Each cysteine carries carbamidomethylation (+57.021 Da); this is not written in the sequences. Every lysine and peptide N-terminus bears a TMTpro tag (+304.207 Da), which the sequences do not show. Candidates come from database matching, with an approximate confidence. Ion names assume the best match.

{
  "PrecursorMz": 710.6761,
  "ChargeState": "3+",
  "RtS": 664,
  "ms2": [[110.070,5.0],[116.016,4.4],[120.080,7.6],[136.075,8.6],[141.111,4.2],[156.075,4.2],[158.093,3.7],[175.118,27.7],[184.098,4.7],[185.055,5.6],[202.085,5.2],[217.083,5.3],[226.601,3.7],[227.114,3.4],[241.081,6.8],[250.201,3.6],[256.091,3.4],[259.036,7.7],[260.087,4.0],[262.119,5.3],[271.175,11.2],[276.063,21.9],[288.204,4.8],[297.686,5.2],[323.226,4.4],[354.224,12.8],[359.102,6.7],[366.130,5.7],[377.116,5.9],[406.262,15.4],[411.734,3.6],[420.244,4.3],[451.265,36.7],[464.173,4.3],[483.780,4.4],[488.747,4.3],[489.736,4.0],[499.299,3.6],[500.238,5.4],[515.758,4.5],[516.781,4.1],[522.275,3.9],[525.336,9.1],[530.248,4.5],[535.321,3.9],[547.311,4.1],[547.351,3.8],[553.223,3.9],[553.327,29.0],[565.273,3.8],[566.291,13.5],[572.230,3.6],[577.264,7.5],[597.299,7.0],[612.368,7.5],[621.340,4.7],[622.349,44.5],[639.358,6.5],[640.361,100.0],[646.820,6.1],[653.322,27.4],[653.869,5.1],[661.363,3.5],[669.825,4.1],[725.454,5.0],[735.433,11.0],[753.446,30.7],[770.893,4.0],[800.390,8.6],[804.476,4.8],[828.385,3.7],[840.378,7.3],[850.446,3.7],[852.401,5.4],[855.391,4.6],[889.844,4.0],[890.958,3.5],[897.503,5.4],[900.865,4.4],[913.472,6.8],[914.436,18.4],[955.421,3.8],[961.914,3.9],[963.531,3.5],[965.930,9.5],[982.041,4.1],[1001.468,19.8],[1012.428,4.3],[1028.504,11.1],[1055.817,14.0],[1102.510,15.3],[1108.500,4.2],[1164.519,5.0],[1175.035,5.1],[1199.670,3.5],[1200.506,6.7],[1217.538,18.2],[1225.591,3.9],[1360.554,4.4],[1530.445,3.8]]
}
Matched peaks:
imm(F)	120.080
imm(Y)	136.075
y1-NH3	158.093
y1	175.118
internal DT	217.083
internal NF	262.119
y2-NH3	271.175
internal CD	276.063
y2	288.204
internal SDY	366.130
b1	406.262
y3	451.265
internal NFSD	464.173
a2	525.336
b2-H2O	535.321
b2	553.327
y4	566.291
a3	612.368
b3-H2O	622.349
b3	640.361
y5	653.322
b4-H2O	735.433
b4	753.446
y6	800.390
b5	913.472
y7	914.436
y8	1001.468
b6	1028.504
y9	1102.510
y10-NH3	1200.506
y10	1217.538
y11-NH3	1360.554
Peptide: TFSICDTSNFSDYIR
Match probability: 0.99
PTMs: only the fixed ones | Molecular formula: C87[13C]7H141N21[15N]2O31S | Share of listed intensity explained: 62% | Bonds covered: 14 of 14 | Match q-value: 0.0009 | Protein match: Ubiquitin-like modifier-activating enzyme 1 (UBA1, P22314) | Protein positions: 274-288 | Species: Homo sapiens | Order taken from the database: none

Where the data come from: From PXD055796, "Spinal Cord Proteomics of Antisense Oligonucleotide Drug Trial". The analysed material came from Homo sapiens. The sample: run type: fraction series; material: spinal cord tissue; extract: high-pH reversed-phase peptide fraction; fraction: 86. The digest was prepared with trypsin. Which instrument and fragmentation? Orbitrap Astral and HCD.